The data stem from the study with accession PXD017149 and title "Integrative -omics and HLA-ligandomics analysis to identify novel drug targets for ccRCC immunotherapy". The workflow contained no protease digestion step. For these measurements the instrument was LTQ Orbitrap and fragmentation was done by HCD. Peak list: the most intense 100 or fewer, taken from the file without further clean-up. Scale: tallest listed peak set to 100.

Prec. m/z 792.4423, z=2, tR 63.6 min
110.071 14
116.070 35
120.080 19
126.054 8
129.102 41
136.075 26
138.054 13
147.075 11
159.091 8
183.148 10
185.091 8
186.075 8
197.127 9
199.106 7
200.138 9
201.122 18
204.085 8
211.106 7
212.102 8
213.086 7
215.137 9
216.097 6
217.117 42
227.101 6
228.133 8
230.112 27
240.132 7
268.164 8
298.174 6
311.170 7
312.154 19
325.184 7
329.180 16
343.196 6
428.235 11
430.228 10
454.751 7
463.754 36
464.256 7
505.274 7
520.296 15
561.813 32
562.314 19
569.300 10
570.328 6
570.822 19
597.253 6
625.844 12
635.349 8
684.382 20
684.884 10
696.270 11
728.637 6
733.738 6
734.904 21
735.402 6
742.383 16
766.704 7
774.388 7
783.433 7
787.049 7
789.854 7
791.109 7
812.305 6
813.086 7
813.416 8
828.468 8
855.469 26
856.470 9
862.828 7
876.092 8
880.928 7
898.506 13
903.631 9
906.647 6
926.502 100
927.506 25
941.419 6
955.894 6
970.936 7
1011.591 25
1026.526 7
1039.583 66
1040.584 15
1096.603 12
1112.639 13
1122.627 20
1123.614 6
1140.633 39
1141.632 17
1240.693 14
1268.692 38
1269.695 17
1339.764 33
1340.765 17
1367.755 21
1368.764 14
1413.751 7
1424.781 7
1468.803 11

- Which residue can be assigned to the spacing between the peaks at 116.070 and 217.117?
  A residue mass of 101.048, that of threonine (T), matches the observed gap of 101.047.

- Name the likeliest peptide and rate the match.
  LQDRGATLALTQVTP 0.99

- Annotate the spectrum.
  116.070 is y1, 197.127 is int TL-H2O, 199.106 is y2-H2O, 200.138 is int QV-CO, 201.122 is int VT, 212.102 is int TQ-H2O, 215.137 is int TL, 217.117 is y2, 228.133 is int QV, 230.112 is int TQ, 298.174 is y3-H2O, 325.184 is int LTQ-H2O, 329.180 is a3, 343.196 is int LTQ, 428.235 is b8++, 430.228 is int TQVT, 454.751 is b9-H2O++, 463.754 is b9++, 464.256 is b9++ 13C, 520.296 is b10++, 561.813 is b11-H2O++, 562.314 is b11-H2O++ 13C, 570.822 is b11++, 625.844 is b12-H2O++, 684.382 is b13++, 684.884 is b13++ 13C, 734.904 is b14++, 735.402 is b14++ 13C, 742.383 is b7, 783.433 is precursor-H2O++, 855.469 is b8, 856.470 is b8 13C, 898.506 is a9, 926.502 is b9, 927.506 is b9 13C, 1011.591 is a10, 1039.583 is b10, 1040.584 is b10 13C, 1112.639 is a11, 1122.627 is b11-H2O, 1123.614 is b11-NH3, 1140.633 is b11, 1141.632 is b11 13C, 1240.693 is a12, 1268.692 is b12, 1269.695 is b12 13C, 1339.764 is a13, 1340.765 is a13 13C, 1367.755 is b13, 1368.764 is b13 13C, 1468.803 is b14

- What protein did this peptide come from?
  Cell surface glycoprotein MUC18 (MCAM, P43121), residues 94 to 108.

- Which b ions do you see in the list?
  b7, b8, b9, b10, b11, b12, b13 and b14.